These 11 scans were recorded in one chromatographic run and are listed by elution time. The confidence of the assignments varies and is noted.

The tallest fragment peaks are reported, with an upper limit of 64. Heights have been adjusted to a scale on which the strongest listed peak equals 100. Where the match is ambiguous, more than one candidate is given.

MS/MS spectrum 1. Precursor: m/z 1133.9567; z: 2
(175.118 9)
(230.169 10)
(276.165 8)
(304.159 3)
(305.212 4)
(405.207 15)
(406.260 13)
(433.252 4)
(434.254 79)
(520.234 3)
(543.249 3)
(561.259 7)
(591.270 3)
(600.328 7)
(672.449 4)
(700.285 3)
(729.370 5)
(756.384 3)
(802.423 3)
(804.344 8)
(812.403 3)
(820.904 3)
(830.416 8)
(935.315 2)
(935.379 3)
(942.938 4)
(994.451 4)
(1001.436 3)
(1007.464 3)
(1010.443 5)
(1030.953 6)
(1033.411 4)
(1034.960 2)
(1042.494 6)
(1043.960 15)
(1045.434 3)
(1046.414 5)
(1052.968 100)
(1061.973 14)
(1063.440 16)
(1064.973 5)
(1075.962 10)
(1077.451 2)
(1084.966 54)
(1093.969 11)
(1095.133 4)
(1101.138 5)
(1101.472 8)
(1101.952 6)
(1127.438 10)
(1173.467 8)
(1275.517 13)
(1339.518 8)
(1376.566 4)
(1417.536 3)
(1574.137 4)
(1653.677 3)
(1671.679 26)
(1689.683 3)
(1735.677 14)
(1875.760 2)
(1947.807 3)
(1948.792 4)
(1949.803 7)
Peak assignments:
175.118  y1
276.165  y2
405.207  y3
520.234  y4
591.270  y5
1127.438  y9
1339.518  y11
434.254  b1
935.379  y8-CH4SO
1063.440  y9-CH4SO
1275.517  y11-CH4SO
1735.677  y15-H3PO4
600.328  b3-H2O
729.370  b4-H2O
830.416  b5-H3PO4
1042.494  b7-H3PO4
406.260  a1
1084.966  precursor-H3PO4²⁺
1101.952  precursor-CH4SO²⁺
305.212  intact tag
Assignment: [TMTpro]-EPSET[Phospho]PDQC[Carbamidomethyl]M[Oxidation]TADETR
Estimated confidence: 0.50
Next best: [TMTpro]-EPS[Phospho]ETPDQC[Carbamidomethyl]M[Oxidation]TADETR (0.45)
Same sequence; the site is what is uncertain.

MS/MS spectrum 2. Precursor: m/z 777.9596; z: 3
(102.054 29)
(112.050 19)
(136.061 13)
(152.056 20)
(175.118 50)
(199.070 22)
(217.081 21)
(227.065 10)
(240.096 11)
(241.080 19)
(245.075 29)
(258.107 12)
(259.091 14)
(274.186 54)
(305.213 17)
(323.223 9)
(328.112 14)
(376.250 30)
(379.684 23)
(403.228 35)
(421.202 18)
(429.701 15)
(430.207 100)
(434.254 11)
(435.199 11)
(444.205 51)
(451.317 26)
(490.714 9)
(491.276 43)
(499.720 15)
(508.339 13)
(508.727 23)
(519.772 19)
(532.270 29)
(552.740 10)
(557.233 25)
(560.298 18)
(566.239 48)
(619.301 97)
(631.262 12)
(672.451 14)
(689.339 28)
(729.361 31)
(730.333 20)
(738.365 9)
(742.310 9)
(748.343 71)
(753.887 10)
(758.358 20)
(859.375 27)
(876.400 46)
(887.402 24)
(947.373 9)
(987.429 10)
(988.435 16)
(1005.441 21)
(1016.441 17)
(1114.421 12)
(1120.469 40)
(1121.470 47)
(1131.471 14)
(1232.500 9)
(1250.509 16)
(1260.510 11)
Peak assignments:
175.118  y1
274.186  y2
403.228  y3
532.270  y4
619.301  y5
748.343  y6
876.400  y7
1005.441  y8
1120.469  y9
376.250  b1
491.276  b2
730.333  y6-H2O
859.375  y7-NH3
429.701  y7-H2O²⁺
987.429  y8-H2O
560.298  b3-H3PO4
689.339  b4-H3PO4
1114.421  b7-H3PO4
199.070  internal ES-H2O
217.081  internal ES
227.065  internal ED-H2O
240.096  internal EQ-H2O
241.080  internal EE-H2O
245.075  internal ED
258.107  internal EQ
259.091  internal EE
102.054  imm E
305.213  intact tag
1121.470  y9 iso1
Assignment: [TMTpro]-ADS[Phospho]ES[Phospho]EEDEQESEEVR
Estimated confidence: 0.98
Modified residues: a TMTpro tag on the N-terminus, phosphorylation on S3 and phosphorylation on S5; Formula: C79[13C]7H137N21[15N]2O48P2; Order taken from the database: S3-E7

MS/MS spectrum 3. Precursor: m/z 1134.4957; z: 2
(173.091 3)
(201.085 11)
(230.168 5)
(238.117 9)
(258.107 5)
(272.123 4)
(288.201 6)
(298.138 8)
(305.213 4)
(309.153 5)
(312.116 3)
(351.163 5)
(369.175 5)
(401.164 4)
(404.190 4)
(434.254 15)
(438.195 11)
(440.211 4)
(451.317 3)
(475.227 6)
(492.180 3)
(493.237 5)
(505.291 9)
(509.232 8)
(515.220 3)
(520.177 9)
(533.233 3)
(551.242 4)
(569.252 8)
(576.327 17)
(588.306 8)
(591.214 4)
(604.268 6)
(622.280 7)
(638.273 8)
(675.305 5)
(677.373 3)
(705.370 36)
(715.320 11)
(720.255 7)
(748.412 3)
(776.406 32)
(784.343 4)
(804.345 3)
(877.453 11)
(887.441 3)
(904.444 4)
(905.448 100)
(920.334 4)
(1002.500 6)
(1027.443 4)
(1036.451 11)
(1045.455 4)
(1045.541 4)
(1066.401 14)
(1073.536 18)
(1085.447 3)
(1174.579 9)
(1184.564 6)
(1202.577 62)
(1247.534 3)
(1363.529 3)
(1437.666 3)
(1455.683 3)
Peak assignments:
715.320  y8
1066.401  y11
1363.529  y14
434.254  b1
505.291  b2
576.327  b3
705.370  b4
776.406  b5
905.448  b6
1002.500  b7
1073.536  b8
1202.577  b9
258.107  y3-H2O
784.343  y9-H3PO4
887.441  b6-H2O
1184.564  b9-H2O
1455.683  b12-H3PO4
677.373  a4
748.412  a5
877.453  a6
1045.541  a8
1174.579  a9
173.091  internal AE-CO
201.085  internal AE
272.123  internal AAE
298.138  internal AEP
369.175  internal AEPA
401.164  internal AEAE
440.211  internal PAAEA
520.177  internal PSS[Phospho]PA
569.252  internal PAAEAE
591.214  internal PSS[Phospho]PAA
305.213  intact tag
Assignment: [TMTpro]-EAAEAEPAEPSS[Phospho]PAAEAEGA
Estimated confidence: 0.90
Next best: [TMTpro]-EAAEAEPAEPS[Phospho]SPAAEAEGA (0.05)
Same sequence; the site is what is uncertain.
Modified residues: a TMTpro tag on the N-terminus and phosphorylation on S12; Formula: C85[13C]7H144N21[15N]2O41P; Order taken from the database: P10-S12, P13-A20

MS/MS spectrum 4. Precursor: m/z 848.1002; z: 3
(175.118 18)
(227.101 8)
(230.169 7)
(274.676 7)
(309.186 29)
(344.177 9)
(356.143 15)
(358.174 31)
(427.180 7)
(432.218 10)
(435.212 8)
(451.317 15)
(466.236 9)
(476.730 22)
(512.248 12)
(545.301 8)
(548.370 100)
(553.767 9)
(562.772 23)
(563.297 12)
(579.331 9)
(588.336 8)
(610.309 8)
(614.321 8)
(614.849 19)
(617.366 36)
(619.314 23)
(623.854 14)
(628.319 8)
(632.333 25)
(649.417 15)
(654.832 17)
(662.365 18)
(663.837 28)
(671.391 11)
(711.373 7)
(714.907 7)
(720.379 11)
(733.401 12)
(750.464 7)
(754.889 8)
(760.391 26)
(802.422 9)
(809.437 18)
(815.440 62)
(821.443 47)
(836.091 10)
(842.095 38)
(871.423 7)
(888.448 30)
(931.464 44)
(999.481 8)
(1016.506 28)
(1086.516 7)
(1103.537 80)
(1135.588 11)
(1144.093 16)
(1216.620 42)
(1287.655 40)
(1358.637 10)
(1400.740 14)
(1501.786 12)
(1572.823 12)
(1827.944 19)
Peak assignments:
175.118  y1
432.218  y3
545.301  y4
632.333  y5
760.391  y6
888.448  y7
1016.506  y8
1103.537  y9
1216.620  y10
1287.655  y11
1400.740  y12
1501.786  y13
1572.823  y14
1827.944  y17
274.676  b2²⁺
358.174  b3²⁺
435.212  b5²⁺
628.319  b9²⁺
663.837  b10²⁺
720.379  b11²⁺
614.321  y5-H2O
871.423  y7-NH3
999.481  y8-NH3
1086.516  y9-NH3
617.366  b3-H3PO4
309.186  b3-H3PO4²⁺
476.730  b6-H2O²⁺
512.248  b7-H2O²⁺
562.772  b8-H2O²⁺
579.331  b9-H3PO4²⁺
619.314  b9-H2O²⁺
614.849  b10-H3PO4²⁺
654.832  b10-H2O²⁺
671.391  b11-H3PO4²⁺
711.373  b11-H2O²⁺
714.907  b12-H3PO4²⁺
754.889  b12-H2O²⁺
815.440  precursor-H3PO4³⁺
842.095  precursor-H2O³⁺
Assignment: [TMTpro]-SRS[Phospho]PGTATLALSQQQSLQER
Estimated confidence: 0.98
Modified residues: a TMTpro tag on the N-terminus and phosphorylation on S3; Formula: C96[13C]7H178N31[15N]2O39P; Order taken from the database: S1-R2, P4-G5, Q18-E19

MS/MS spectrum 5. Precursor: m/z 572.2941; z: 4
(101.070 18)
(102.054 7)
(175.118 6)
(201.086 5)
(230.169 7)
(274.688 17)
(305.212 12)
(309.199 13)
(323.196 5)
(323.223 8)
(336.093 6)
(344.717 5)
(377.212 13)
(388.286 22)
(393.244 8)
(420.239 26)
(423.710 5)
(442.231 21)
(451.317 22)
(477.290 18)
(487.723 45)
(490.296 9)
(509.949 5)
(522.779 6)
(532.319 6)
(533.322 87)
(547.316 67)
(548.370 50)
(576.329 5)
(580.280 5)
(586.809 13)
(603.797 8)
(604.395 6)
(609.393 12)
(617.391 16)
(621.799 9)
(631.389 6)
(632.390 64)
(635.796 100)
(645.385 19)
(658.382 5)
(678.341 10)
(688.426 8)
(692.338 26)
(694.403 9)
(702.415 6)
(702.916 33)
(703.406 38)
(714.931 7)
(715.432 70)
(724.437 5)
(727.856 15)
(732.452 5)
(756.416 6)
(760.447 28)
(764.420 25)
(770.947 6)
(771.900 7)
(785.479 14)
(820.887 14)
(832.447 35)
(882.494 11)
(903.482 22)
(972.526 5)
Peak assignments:
175.118  y1
377.212  y3
490.296  y4
547.316  y5
703.406  y7
832.447  y8
903.482  y9
487.723  b5²⁺
635.796  b8²⁺
692.338  b9²⁺
727.856  b10²⁺
820.887  b12²⁺
522.779  b7-H3PO4²⁺
586.809  b8-H3PO4²⁺
771.900  b12-H3PO4²⁺
101.070  imm Q
102.054  imm E
305.212  intact tag
Assignment: [TMTpro]-RAS[Phospho]M[Oxidation]QPAQIAEGVGITTR
Estimated confidence: 0.90
Modified residues: a TMTpro tag on the N-terminus, phosphorylation on S3 and oxidation on M4; Formula: C86[13C]7H162N27[15N]2O33PS; Order taken from the database: R1-Q5, P6-Q8

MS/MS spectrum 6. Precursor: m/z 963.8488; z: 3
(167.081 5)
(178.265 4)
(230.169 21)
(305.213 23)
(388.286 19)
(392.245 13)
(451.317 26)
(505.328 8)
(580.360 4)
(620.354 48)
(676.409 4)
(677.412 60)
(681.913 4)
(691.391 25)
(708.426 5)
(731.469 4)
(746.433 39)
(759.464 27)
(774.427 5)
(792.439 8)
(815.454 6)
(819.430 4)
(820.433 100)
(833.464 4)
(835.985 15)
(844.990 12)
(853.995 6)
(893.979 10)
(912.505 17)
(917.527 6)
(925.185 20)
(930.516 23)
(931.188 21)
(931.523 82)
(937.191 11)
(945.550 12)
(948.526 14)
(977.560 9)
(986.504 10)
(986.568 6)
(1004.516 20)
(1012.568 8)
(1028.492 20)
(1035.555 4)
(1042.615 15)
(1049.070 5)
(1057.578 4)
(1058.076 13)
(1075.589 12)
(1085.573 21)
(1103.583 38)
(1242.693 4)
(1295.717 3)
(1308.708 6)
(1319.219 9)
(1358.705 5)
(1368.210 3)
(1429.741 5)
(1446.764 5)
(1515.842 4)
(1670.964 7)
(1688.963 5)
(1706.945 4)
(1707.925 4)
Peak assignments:
451.317  y1
580.360  y2
677.412  y3
1028.492  y6
893.979  y11²⁺
1035.555  y14²⁺
392.245  b1
505.328  b2
620.354  b3
691.391  b4
820.433  b5
1004.516  b7
1103.583  b8
1358.705  b11
1429.741  b12
931.523  b13²⁺
746.433  y4-H3PO4
833.464  y5-H3PO4
930.516  y6-H3PO4
681.913  y7-H3PO4²⁺
1688.963  y11-H3PO4
844.990  y11-H3PO4²⁺
986.568  y14-H3PO4²⁺
986.504  b7-H2O
1085.573  b8-H2O
1058.076  b16-H3PO4²⁺
792.439  a5
1075.589  a8
931.188  precursor-H3PO4³⁺
759.464  internal PSAAK[TMTpro]
305.213  intact tag
Assignment: [TMTpro]-SLDAEPSVPSAAK[TMTpro]PSS[Phospho]PEK[TMTpro]
Estimated confidence: 0.95
Modified residues: a TMTpro tag on the N-terminus, a TMTpro tag on K13, phosphorylation on S16 and a TMTpro tag on K19; Formula: C105[13C]21H209N24[15N]6O43P; Order taken from the database: P6-S7, P9-A11, P14-S16

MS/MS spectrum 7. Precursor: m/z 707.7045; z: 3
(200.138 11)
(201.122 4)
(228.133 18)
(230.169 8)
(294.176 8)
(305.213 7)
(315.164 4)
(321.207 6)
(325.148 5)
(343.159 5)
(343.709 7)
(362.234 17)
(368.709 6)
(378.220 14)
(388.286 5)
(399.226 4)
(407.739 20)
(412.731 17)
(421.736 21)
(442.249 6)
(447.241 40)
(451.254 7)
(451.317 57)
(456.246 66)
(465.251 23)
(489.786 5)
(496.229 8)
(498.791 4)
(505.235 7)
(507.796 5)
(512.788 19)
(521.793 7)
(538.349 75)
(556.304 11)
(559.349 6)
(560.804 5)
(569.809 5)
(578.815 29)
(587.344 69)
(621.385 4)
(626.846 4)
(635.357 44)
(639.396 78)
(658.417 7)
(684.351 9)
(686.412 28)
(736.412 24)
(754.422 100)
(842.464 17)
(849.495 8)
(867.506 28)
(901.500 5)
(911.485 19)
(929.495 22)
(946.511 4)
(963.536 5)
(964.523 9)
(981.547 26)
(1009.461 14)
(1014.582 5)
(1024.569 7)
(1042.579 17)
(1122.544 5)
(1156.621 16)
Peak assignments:
451.317  y1
538.349  y2
639.396  y3
754.422  y4
867.506  y5
981.547  y6
362.234  b1
587.344  b3
686.412  b4
621.385  y3-H2O
736.412  y4-H2O
368.709  y4-H2O²⁺
849.495  y5-H2O
963.536  y6-H2O
964.523  y6-NH3
842.464  b6-H3PO4
929.495  b7-H3PO4
1009.461  b7-H2O
1042.579  b8-H3PO4
1122.544  b8-H2O
1156.621  b9-H3PO4
559.349  a3
658.417  a4
200.138  internal QV-CO
201.122  internal SL
228.133  internal QV
315.164  internal SLN
343.159  internal NLD
456.246  internal LNLD
305.213  intact tag
Assignment: [TMTpro]-GPQVS[Phospho]SSLNLDTSK[TMTpro]
Estimated confidence: 0.90
Next best: [TMTpro]-GPQVSS[Phospho]SLNLDTSK[TMTpro] (0.05)
Same sequence; the site is what is uncertain.
Modified residues: a TMTpro tag on the N-terminus, phosphorylation on S5 and a TMTpro tag on K14; Formula: C75[13C]14H152N19[15N]4O33P; Order taken from the database: P2-Q3, S5-L8

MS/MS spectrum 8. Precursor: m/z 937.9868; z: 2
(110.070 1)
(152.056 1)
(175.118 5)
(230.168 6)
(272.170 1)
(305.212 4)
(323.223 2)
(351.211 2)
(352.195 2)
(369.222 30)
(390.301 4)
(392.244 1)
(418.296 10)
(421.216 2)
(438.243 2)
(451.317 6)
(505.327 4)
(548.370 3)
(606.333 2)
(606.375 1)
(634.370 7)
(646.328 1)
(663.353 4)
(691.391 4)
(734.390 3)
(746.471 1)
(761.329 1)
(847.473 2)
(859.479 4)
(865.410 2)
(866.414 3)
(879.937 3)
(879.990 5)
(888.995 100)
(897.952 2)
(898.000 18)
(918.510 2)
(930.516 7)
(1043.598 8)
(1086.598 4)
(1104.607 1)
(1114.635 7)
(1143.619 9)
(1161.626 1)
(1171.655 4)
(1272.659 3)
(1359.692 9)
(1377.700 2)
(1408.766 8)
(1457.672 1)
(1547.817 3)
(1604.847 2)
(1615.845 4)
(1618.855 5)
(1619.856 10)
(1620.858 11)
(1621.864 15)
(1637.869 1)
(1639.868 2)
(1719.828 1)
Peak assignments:
175.118  y1
272.170  y2
369.222  y3
761.329  y7
1457.672  y15
418.296  b1
505.327  b2
634.370  b3
691.391  b4
859.479  b6
930.516  b7
1043.598  b8
1114.635  b9
1171.655  b10
351.211  y3-H2O
352.195  y3-NH3
438.243  y4-H3PO4
606.333  y6-H3PO4
663.353  y7-H3PO4
734.390  y8-H3PO4
847.473  y9-H3PO4
918.510  y10-H3PO4
1086.598  y12-H3PO4
1143.619  y13-H3PO4
1272.659  y14-H3PO4
1359.692  y15-H3PO4
1408.766  b13-H3PO4
390.301  a1
606.375  a3
888.995  precursor-H3PO4²⁺
305.212  intact tag
Assignment: [TMTpro]-LSEGPAALAGPAS[Phospho]PPR
Estimated confidence: 0.99
Modified residues: a TMTpro tag on the N-terminus and phosphorylation on S13; Formula: C73[13C]7H133N20[15N]2O27P; Order taken from the database: P5-A6, P11-S13

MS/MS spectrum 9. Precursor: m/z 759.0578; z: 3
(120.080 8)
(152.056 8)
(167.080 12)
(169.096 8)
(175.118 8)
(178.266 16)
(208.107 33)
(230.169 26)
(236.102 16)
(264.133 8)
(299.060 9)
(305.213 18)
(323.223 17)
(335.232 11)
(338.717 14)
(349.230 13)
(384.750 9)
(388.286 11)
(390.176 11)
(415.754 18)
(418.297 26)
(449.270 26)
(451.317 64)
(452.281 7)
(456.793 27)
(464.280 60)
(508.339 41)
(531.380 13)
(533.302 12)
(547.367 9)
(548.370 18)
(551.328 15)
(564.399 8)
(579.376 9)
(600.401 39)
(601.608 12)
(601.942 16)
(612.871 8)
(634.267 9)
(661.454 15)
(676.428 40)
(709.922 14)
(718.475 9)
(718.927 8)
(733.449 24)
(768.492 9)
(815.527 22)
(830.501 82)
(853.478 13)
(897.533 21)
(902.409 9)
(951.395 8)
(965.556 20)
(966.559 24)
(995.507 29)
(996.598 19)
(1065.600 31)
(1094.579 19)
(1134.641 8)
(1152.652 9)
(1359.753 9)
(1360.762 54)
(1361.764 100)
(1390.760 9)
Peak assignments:
451.317  y1
508.339  y2
579.376  y3
676.428  y4
338.717  y4²⁺
733.449  y5
830.501  y6
415.754  y6²⁺
464.280  y7²⁺
418.297  b1
531.380  b2
995.507  b6
1094.579  b7
600.401  b3-H3PO4
768.492  b5-H3PO4
897.533  b6-H3PO4
996.598  b7-H3PO4
169.096  internal PA
305.213  intact tag
Assignment: [TMTpro]-LLS[Phospho]PAEVSS[Phospho]PPGPAGK[TMTpro]
Estimated confidence: 0.80
Next best: [TMTpro]-LLS[Phospho]PAEVS[Phospho]SPPGPAGK[TMTpro] (0.15)
Same sequence; the site is what is uncertain.

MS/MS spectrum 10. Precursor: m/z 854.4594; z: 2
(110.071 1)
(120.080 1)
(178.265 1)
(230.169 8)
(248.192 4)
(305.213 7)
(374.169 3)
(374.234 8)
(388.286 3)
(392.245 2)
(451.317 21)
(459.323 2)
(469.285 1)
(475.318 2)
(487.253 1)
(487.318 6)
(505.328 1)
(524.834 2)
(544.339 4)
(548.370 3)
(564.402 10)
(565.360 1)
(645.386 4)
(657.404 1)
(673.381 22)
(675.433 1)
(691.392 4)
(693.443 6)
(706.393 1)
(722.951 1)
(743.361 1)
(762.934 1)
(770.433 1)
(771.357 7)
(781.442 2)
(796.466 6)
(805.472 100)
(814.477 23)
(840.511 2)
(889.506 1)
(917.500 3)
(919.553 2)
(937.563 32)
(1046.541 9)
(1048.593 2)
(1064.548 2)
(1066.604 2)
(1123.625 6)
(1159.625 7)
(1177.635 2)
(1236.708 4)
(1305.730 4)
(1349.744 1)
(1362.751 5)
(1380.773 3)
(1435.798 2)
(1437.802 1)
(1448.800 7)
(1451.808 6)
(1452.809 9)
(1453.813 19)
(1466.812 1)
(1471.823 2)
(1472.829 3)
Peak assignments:
451.317  y1
564.402  y2
693.443  y3
840.511  y4
937.563  y5
469.285  y5²⁺
1066.604  y6
1123.625  y7
1236.708  y8
771.357  b4
675.433  y3-H2O
919.553  y5-H2O
1048.593  y6-H2O
487.318  b2-H3PO4
544.339  b3-H3PO4
673.381  b4-H3PO4
770.433  b5-H3PO4
917.500  b6-H3PO4
1046.541  b7-H3PO4
1159.625  b8-H3PO4
743.361  a4
805.472  precursor-H3PO4²⁺
374.169  internal EPF
487.253  internal PFEI
120.080  imm F
305.213  intact tag
Assignment: [TMTpro]-S[Phospho]LGEPFEIK[TMTpro]
Estimated confidence: 0.95
Modified residues: a TMTpro tag on the N-terminus, phosphorylation on S1 and a TMTpro tag on K9; Formula: C63[13C]14H125N12[15N]4O24P; Order taken from the database: none

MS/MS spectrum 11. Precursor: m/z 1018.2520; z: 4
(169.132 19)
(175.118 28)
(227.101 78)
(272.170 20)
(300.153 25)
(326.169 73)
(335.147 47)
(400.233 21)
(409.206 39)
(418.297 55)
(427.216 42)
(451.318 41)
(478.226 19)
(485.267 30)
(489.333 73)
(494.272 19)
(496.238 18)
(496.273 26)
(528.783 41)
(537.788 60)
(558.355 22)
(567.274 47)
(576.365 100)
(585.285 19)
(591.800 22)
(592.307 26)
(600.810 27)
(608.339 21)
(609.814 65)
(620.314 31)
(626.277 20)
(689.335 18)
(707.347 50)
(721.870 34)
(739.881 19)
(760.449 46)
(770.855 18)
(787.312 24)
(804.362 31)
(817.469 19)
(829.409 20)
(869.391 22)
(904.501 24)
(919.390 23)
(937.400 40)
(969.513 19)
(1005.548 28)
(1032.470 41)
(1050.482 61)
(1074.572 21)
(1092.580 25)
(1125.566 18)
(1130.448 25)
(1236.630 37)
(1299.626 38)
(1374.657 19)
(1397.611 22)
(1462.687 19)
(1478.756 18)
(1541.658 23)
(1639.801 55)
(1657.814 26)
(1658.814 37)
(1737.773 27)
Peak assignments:
175.118  y1
335.147  y2
620.314  y5
787.312  y6
1130.448  y9
1397.611  y12
1541.658  y14
1737.773  y16
869.391  y16²⁺
418.297  b1
489.333  b2
576.365  b3
760.449  b5
817.469  b6
904.501  b7
1005.548  b8
1092.580  b9
1236.630  b11
1478.756  b13
689.335  y6-H3PO4
804.362  y7-H3PO4
919.390  y8-H3PO4
1032.470  y9-H3PO4
1299.626  y12-H3PO4
1639.801  y16-H3PO4
558.355  b3-H2O
1074.572  b9-H2O
227.101  internal PE
300.153  internal GLE
326.169  internal PEV
427.216  internal PEVT
496.273  internal PGILD
585.285  internal PEVTSA
Assignment: [TMTpro]-LASPSGSTSSGLEVVAPEVTSAPVSGPGILDDS[Phospho]ATIC[Carbamidomethyl]R at M+1
Estimated confidence: 0.95
Modified residues: a TMTpro tag on the N-terminus, phosphorylation on S33 and carbamidomethylation on C37; Formula: C163[13C]7H284N43[15N]2O65PS; Order taken from the database: P4-S5, S10-G11, L12-E13, V14-A22, P23-V24, S25-G26, P27-I29, L30-D32, A34-I36

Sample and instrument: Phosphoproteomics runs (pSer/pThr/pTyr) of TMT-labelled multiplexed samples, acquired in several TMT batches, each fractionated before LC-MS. Recorded for this sample: fraction: 1. Proteins were subjected to digestion with trypsin. Precursor fragmentation: HCD.